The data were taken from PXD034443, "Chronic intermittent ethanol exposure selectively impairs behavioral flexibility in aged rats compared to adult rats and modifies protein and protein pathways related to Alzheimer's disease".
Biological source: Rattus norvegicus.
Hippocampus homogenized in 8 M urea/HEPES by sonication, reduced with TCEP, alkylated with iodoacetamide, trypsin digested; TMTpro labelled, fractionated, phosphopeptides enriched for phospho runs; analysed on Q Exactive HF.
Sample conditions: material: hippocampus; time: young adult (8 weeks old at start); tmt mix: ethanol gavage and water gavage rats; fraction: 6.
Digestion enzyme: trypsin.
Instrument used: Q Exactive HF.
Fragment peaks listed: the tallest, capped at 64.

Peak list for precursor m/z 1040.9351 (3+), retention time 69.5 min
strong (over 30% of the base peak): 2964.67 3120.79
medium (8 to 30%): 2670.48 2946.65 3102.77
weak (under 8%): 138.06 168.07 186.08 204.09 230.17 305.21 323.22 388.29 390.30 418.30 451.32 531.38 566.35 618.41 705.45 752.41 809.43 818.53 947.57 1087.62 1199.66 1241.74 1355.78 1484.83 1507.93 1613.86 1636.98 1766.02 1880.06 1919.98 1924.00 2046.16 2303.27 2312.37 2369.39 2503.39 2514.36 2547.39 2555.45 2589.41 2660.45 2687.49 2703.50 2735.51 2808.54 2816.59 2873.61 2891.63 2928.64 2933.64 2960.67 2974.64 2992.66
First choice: [TMTpro]-IISSIEQK[TMTpro]EENK[TMTpro]GGEDK[TMTpro]
Reliability: near certain, 99%
Modifications: a TMTpro tag on the N-terminus, a TMTpro tag on K8, a TMTpro tag on K12 and a TMTpro tag on K17
Molecular formula: C111[13C]28H234N26[15N]8O44
Matched intensity: 50%
Backbone bonds with an ion: 15 of 16
Annotation: 305.21 = intact tag | 390.30 = a1 | 418.30 = b1 | 451.32 = y1 | 531.38 = b2 | 566.35 = y2 | 618.41 = b3 | 705.45 = b4 | 752.41 = y4 | 809.43 = y5 | 818.53 = b5 | 947.57 = b6 | 1087.62 = y11^2+ | 1241.74 = y6 | 1355.78 = y7 | 1484.83 = y8 | 1507.93 = b8 | 1613.86 = y9 | 1636.98 = b9 | 1766.02 = b10 | 1880.06 = b11 | 2046.16 = y10 | 2303.27 = y12 | 2312.37 = b12 | 2369.39 = b13 | 2503.39 = y14 | 2555.45 = b15 | 2670.48 = b16 | 2703.50 = y16 | 3120.79 = parent